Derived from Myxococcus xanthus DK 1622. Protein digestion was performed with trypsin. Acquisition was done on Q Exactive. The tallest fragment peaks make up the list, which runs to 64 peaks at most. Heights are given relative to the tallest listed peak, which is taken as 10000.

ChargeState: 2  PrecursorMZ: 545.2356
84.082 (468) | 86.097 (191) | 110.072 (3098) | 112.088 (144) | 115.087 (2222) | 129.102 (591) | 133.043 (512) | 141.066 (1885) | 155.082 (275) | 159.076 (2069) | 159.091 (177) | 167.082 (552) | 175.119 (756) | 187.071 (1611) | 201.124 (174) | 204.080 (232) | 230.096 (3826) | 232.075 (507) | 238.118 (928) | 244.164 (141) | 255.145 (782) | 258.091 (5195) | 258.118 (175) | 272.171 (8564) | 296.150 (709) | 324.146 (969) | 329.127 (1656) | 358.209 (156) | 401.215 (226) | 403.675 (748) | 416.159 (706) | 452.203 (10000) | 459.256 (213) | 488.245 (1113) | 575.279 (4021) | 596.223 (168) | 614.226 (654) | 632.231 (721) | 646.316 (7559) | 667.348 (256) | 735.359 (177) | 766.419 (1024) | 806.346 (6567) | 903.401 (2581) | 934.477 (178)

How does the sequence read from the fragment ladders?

The 2+ precursor ion, m/z 545.2356, has neutral mass 1088.457 Da.

Here is the y series, read from the C-terminus and starting from water plus a proton (19.018):
y1 175.119: +156.101 = R
y2 272.171: +97.052 = P
y3 401.215: +129.044 = E
y4 488.245: +87.030 = S
y5 575.279: +87.034 = S
y6 646.316: +71.037 = A
y7 806.346: +160.030 = C(+57.02)
y8 903.401: +97.055 = P
MH+ - last y ion: 186.06 = a gap that fits W, or A + D, or E + G (order open)

These steps get as far as (186.06 Da)PC[Carbamidomethyl]ASSEPR, leaving the gaps open.

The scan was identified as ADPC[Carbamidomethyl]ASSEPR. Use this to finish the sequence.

- AD: calculated 186.064, observed 186.06
Peptide mass: 1088.456 Da (calculated).

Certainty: 0.99
Fragment assignments: 452.20 [y8++], 272.17 [y2], 646.32 [y6], 806.35 [y7], 258.09 [internal-PC[Carbamidomethyl]], 575.28 [y5], 230.10 [internal-PC[Carbamidomethyl]-CO], 903.40 [y8], 159.08 [a2], 329.13 [internal-PC[Carbamidomethyl]A], 187.07 [b2], 488.25 [y4], 255.15 [y2-NH3], 175.12 [y1], 403.68 [y7++], 632.23 [internal-PC[Carbamidomethyl]ASSE], 416.16 [internal-PC[Carbamidomethyl]AS], 133.04 [imm C(cam)], 232.08 [internal-C[Carbamidomethyl]A], 204.08 [internal-C[Carbamidomethyl]A-CO], 401.22 [y3], 112.09 [imm R-NH3]